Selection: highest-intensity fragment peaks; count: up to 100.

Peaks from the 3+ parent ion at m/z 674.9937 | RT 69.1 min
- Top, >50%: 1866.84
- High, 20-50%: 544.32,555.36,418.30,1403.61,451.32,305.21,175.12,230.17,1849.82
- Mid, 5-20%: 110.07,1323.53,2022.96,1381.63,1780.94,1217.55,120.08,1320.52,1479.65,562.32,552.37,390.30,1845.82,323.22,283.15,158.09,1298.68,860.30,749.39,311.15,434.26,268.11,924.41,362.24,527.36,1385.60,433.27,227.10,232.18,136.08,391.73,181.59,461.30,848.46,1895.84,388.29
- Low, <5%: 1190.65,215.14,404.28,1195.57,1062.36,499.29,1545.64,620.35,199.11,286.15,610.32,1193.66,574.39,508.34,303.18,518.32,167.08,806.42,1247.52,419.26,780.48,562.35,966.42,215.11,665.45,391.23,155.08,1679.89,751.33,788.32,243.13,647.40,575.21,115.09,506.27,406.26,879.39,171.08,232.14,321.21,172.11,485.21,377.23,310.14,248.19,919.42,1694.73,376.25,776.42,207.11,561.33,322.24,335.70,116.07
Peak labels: y1 (175.12); y2 (232.14); y3 (303.18); y5 (544.32); y11 (1217.55); y13 (1403.61); b1 (418.30); b3 (620.35); b5 (806.42); b11 (1479.65); y1-17 (158.09); y2-17 (215.11); y3-17 (286.15); y7-17 (751.33); y8-17 (879.39); y9-17 (966.42); y13-18 (1385.60); a1 (390.30); prec (2022.96); immonium F (120.08); intact tag (305.21)
Suggested sequence: [TMTpro]-LSDGESFSQSDLQAGR + a sodium ion in place of a proton (+21.982 Da) (site open) 0.40

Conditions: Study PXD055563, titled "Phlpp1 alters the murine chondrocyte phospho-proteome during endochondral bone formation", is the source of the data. Derived from Mus musculus. The study asks whether the phosphatases Phlpp1 and Phlpp2 regulate endochondral ossification and how their loss changes chondrocyte signaling. Chondrocytes from wild type, Phlpp1-/-, Phlpp2-/- and Phlpp1/2 double knockout mice were profiled by TMTpro-multiplexed total and phospho-proteomics, alongside transcriptomics. Experimental condition: material: chondrocytes; extract: total protein (unenriched); fraction: 05. Cleavage enzyme: trypsin. Instrument for these spectra: Orbitrap Fusion Lumos.